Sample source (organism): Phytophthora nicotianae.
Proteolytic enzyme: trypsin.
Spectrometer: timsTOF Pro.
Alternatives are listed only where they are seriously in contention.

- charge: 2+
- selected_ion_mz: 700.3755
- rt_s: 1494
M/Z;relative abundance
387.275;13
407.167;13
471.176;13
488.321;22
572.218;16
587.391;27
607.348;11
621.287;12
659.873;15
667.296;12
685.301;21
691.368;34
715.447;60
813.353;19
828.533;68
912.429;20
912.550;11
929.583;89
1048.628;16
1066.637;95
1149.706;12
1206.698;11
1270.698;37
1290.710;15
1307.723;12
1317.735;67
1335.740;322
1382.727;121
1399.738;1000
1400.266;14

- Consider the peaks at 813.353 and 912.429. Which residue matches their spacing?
  Delta = 99.076; match: valine (V) (residue mass 99.068).

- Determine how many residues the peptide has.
  Residue count: 12.

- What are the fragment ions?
  387.275,y3 +LVR
488.321,y4 +T
587.391,y5 +V
715.447,y6 +Q
828.533,y7 +L
929.583,y8 +T
1066.637,y9 +H
607.348,y10²⁺ +M[Oxidation]
1270.698,y11 +G
572.218,b5
685.301,b6 +L
813.353,b7 +Q
912.429,b8 +V
912.550,y8-NH3
1048.628,y9-H2O
1206.698,y11-CH4SO
407.167,b4-CH4SO
667.296,b6-H2O
691.368,precursor-H2O²⁺
1399.738,precursor

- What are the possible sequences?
  [Acetyl]-SGM[Oxidation]HTLQVTLVR
P(correct): 99%
Competing matches: none

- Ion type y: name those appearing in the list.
  y3, y4, y5, y6, y7, y8, y9, y10 and y11.

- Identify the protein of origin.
  Calmodulin protein (AM587_10016039, W2M7B4), residues 2 to 13.

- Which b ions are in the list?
  b5, b6, b7 and b8.